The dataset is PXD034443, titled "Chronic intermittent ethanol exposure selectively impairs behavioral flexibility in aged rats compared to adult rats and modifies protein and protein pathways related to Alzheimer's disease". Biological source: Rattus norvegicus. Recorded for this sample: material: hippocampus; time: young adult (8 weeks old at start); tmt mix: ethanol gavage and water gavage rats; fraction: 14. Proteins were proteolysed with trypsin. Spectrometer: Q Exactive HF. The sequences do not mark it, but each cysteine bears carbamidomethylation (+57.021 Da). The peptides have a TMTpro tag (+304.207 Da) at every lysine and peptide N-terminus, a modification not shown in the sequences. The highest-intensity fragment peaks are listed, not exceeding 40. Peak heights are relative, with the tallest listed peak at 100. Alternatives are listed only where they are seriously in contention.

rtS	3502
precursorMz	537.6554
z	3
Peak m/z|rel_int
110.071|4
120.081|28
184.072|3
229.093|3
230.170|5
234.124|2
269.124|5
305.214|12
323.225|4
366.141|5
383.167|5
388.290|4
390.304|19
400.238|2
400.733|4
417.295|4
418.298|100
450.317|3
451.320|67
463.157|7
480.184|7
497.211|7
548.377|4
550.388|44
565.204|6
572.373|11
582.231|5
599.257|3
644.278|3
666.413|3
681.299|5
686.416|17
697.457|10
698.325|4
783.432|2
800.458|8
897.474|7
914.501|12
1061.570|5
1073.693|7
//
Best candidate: IPGNNNFVK
Estimated confidence: near certain
Elemental formula: C61[13C]14H121N15[15N]4O19; Mass error: +0.4 ppm; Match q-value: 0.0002; Source protein: Glycerol kinase (Gk, Q63060); Location: 130-138; Species: Rattus norvegicus; Observed mass: 1609.944 Da; Order taken from the database: P2-G3
Fragment assignments: 120.081 = immonium F, 229.093 = int NN, 269.124 = int PGN, 305.214 = tag ion, 383.167 = int PGNN, 390.304 = a1, 418.298 = b1, 451.320 = y1, 497.211 = int PGNNN, 550.388 = y2, 572.373 = b3, 644.278 = int PGNNNF, 686.416 = b4, 697.457 = y3, 783.432 = b5-NH3, 800.458 = b5, 897.474 = b6-NH3, 914.501 = b6, 1061.570 = b7